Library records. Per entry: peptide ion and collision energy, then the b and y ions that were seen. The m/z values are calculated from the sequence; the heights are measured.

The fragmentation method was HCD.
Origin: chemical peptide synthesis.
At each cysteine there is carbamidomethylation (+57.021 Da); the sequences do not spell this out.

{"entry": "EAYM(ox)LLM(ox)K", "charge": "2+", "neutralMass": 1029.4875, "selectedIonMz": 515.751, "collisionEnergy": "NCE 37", "mz": [147.113,201.087,294.148,364.150,407.232,415.711,511.186,520.316,667.352,830.415], "I": [47,25,100,6,58,7,3,58,36,7], "assignment": ["y1","b2","y2","b3","y3","y6^2","b4","y4","y5","y6"]}

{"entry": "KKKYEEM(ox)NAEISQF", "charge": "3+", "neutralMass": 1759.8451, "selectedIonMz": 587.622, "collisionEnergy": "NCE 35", "mz": [129.102,166.086,257.197,294.145,381.177,385.292,477.242,494.261,534.263,548.355,569.782,634.303,690.845,694.341,734.361,798.390,806.441,953.476,1067.519,1138.556,1267.599], "I": [45,92,9,8,3,3,3,2,17,2,38,100,26,1,10,4,3,2,1,2,4], "assignment": ["b2^2","y1","b2","y2","y3","b3","b7^2","y4","b8^2","b4","b9^2","b10^2","b11^2","y6","b12^2","b13^2","b6","b7","b8","b9","b10"]}

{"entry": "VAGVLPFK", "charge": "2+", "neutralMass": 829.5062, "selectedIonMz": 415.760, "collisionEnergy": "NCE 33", "mz": [147.113,171.113,228.134,294.181,391.234,504.318,603.386,660.408,731.445], "I": [13,15,15,14,100,17,2,23,25], "assignment": ["y1","b2","b3","y2","y3","y4","y5","y6","y7"]}

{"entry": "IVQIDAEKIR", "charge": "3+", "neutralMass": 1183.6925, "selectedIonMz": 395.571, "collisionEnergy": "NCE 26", "mz": [175.119,213.160,288.203,308.692,341.218,366.206,416.298,422.748,486.777,536.311,545.341,616.378,731.405,844.489], "I": [19,31,11,22,8,22,25,36,72,86,19,33,100,69], "assignment": ["y1","b2","y2","y5^2","b3","y6^2","y3","y7^2","y8^2","y9^2","y4","y5","y6","y7"]}

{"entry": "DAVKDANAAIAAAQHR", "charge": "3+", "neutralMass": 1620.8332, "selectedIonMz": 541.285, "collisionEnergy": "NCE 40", "mz": [175.119,187.071,256.140,286.140,291.659,312.178,327.178,357.674,383.720,393.193,414.235,428.712,440.236,511.274,529.262,582.311,600.299,653.348,714.342,766.432,785.379,837.469,856.416,908.506], "I": [31,16,5,5,7,12,7,7,1,8,3,2,13,34,7,58,11,100,26,32,15,7,13,2], "assignment": ["y1","b2","y4^2","b3","y5^2","y2","y6^2","b7^2","y7^2","b8^2","b4","b9^2","y3","y4","b5","y5","b6","y6","b7","y7","b8","y8","b9","y9"]}

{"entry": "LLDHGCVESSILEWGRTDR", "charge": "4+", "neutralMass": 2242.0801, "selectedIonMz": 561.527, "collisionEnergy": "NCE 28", "mz": [175.119,227.175,240.134,348.660,391.194,395.701,398.195,460.223,462.716,506.232,516.765,536.283,573.307,616.823,634.636,660.339,672.978,696.313,710.673,724.860,774.394,795.382,882.920,924.424], "I": [17,12,2,2,8,8,3,14,9,9,59,3,33,32,3,100,14,20,18,39,3,18,8,9], "assignment": ["y1","b2","b4^2","b6^2","y3","y6^2","b7^2","y7^2","b8^2","b9^2","y8^2","b5","y9^2","y10^2","y16^3","y11^2","y17^3","b6","y18^3","y12^2","y13^2","b7","y15^2","b8"]}

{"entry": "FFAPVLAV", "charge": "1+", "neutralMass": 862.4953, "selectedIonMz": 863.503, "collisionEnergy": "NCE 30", "mz": [189.123,295.144,302.207,366.181,401.276,498.329,562.302,569.366,675.386,746.424], "I": [6,63,31,64,4,100,32,19,31,9], "assignment": ["y2","b2","y3","b3","y4","y5","b5","y6","b6","b7"]}

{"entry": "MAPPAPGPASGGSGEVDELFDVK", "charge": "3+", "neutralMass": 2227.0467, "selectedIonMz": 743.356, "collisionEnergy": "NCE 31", "mz": [147.113,203.085,246.181,300.138,361.208,397.190,468.228,508.277,565.280,621.361,750.403,790.392,803.883,865.430,877.424,880.921,916.439,934.445,964.499,991.467,1013.492,1093.541,1150.563,1237.595,1294.616,1351.638,1438.670,1509.707], "I": [44,25,51,9,29,11,49,50,6,30,31,19,8,100,12,56,7,10,57,6,12,12,25,12,10,13,14,7], "assignment": ["y1","b2","y2","b3","y3","b4","b5","y4","b6","y5","y6","b9","y16^2","y7","b10","y18^2","y19^2","b11","y8","b12","y21^2","y9","y10","y11","y12","y13","y14","y15"]}

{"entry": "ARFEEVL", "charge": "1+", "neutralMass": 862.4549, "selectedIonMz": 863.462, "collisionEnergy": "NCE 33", "mz": [228.146,375.214,504.257,633.299,732.367], "I": [40,14,56,100,44], "assignment": ["b2","b3","b4","b5","b6"]}

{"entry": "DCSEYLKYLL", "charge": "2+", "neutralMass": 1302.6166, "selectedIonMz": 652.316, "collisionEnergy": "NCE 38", "mz": [132.102,245.186,276.065,363.097,408.249,492.139,536.344,649.428,655.203,768.287,812.492,1059.445], "I": [57,33,100,20,4,43,39,8,29,16,2,22], "assignment": ["y1","y2","b2","b3","y3","b4","y4","y5","b5","b6","y6","b8"]}